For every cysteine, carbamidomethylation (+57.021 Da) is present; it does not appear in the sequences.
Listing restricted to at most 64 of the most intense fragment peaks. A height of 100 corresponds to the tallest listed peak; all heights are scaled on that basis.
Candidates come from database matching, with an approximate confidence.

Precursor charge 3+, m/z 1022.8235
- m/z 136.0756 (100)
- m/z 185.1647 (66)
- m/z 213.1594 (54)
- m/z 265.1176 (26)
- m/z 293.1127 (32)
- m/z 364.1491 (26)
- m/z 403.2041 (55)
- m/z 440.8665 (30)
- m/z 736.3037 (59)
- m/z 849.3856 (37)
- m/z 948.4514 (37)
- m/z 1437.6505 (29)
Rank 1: VLYEAELSQMQTHVSDTSVVLSMDNNR - 0.60
Assigned peaks: 136.08 immonium Y, 185.16 a2, 213.16 b2, 265.12 YE-28 internal, 293.11 YE internal, 364.15 YEA internal, 403.20 y3, 736.30 y6, 849.39 y7, 948.45 y8, 1437.65 y13

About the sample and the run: The specimen is from Rattus norvegicus. The study defines the protein composition of scent marks deposited by female rats and compares it with voided urine and clitoral gland extracts to identify the tissue origin of scent proteins. Samples come from Brown Norway and Wistar Han laboratory females and from wild-caught females, and were analysed by label-free quantitative proteomics. Conditions of this sample: method: nanoLC-MS/MS, data-dependent acquisition, label-free. Proteins were proteolysed with trypsin.